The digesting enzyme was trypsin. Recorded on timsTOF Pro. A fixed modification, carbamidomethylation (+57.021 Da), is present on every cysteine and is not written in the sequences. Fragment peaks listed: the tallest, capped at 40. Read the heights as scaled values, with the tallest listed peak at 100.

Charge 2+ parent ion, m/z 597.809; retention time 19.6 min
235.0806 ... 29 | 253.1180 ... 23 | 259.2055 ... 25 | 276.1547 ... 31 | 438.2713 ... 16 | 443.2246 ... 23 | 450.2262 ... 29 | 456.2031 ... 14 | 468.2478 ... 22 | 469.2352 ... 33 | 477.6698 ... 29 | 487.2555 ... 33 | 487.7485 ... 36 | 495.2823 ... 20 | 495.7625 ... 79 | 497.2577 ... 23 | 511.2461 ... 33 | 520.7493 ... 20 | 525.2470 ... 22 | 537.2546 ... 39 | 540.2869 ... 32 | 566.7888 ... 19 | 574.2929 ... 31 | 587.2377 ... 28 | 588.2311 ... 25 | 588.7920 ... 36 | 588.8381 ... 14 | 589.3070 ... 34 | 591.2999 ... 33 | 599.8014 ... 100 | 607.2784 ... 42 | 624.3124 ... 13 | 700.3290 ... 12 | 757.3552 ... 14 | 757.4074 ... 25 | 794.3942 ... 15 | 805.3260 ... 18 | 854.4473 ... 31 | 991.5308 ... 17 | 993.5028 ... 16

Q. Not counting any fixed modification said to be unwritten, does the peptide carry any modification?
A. No, there is none to report.

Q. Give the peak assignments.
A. 438.2713 y3 | 495.7625 y8²⁺ | 456.2031 b4 | 587.2377 b5 | 700.3290 b6 | 757.3552 b7 | 487.2555 y8-NH3²⁺ | 588.7920 parent-H2O²⁺

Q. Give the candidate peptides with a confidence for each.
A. GFHNMIGYKK (secure, 99%)

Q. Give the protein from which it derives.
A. Lipid A deacylase LpxR family protein (SAMN05444388_111132, A0A1M5TH62), residues 137 to 146.